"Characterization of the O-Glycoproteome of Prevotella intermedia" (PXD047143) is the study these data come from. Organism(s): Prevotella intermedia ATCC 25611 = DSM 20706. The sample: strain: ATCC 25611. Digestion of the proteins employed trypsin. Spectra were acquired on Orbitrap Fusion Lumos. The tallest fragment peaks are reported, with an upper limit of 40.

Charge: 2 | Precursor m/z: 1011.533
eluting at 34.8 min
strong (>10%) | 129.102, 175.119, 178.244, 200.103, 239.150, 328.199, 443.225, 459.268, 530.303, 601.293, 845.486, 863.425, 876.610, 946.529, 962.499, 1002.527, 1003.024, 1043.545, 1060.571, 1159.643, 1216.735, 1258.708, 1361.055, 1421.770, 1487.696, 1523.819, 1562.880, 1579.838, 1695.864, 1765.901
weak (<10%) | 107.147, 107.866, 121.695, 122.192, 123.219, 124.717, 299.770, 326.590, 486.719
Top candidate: KQADGTYVVNTTTLAANVR - confident
Calculated mass: 2021.0542 Da
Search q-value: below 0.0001
Precursor neutral mass: 2021.051 Da
Fragment assignments: 175.119 y1; 200.103 internal QA; 239.150 b2-H2O; 328.199 b3; 443.225 b4; 459.268 y4; 530.303 y5; 601.293 b6; 845.486 y8; 863.425 b8; 946.529 y9; 962.499 b9; 1002.527 p-H2O++; 1003.024 p-NH3++; 1043.545 y10-NH3; 1060.571 y10; 1159.643 y11; 1258.708 y12; 1421.770 y13; 1579.838 y15; 1765.901 y17